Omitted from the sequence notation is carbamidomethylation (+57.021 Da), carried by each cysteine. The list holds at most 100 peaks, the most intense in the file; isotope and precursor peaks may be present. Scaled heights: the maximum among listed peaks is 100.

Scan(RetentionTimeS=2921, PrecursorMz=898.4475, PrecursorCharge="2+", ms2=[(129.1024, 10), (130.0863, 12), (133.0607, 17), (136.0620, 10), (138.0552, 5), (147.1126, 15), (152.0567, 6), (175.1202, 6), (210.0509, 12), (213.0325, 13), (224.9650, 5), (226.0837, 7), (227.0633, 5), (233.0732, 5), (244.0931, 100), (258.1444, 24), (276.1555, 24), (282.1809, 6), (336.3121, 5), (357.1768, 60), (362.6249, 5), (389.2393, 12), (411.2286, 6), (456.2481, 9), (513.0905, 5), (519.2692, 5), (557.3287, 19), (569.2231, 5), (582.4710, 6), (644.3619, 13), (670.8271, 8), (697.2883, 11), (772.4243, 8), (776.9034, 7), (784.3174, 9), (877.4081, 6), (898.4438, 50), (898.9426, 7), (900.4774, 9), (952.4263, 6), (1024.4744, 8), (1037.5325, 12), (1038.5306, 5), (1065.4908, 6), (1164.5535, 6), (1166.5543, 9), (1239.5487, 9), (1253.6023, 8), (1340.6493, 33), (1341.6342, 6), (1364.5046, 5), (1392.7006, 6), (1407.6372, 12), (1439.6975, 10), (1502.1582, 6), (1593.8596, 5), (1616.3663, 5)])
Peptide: DQLVSSEHQQSPAIEK - 99%
Modifications: none
Theoretical neutral mass: 1794.8748 Da
Mass error: +3.1 ppm
Source protein: Spectrin alpha chain (spc-1, Q21408)
Species: Caenorhabditis elegans
Neutral mass: 1794.880 Da
Peaks accounted for: 129.1024 y1-H2O | 130.0863 y1-NH3 | 147.1126 y1 | 226.0837 b2-H2O | 227.0633 b2-NH3 | 244.0931 b2 | 258.1444 y2-H2O | 276.1555 y2 | 282.1809 int. PAI | 357.1768 b3 | 389.2393 y3 | 456.2481 b4 | 519.2692 y9^2+ | 557.3287 y5 | 644.3619 y6 | 670.8271 y12^2+ | 772.4243 y7 | 776.9034 y14^2+ | 898.4438 parent^2+ | 898.9426 parent^2+ 13C | 900.4774 y8 | 1024.4744 b9 | 1037.5325 y9 | 1038.5306 y9 13C | 1239.5487 b11 | 1253.6023 y11 | 1340.6493 y12 | 1407.6372 b13 | 1439.6975 y13

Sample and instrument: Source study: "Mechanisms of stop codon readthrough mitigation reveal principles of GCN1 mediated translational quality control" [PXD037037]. Species in the dataset: Caenorhabditis elegans and Homo sapiens. Digest: trypsin. How were the spectra acquired? On Q Exactive HF, using HCD.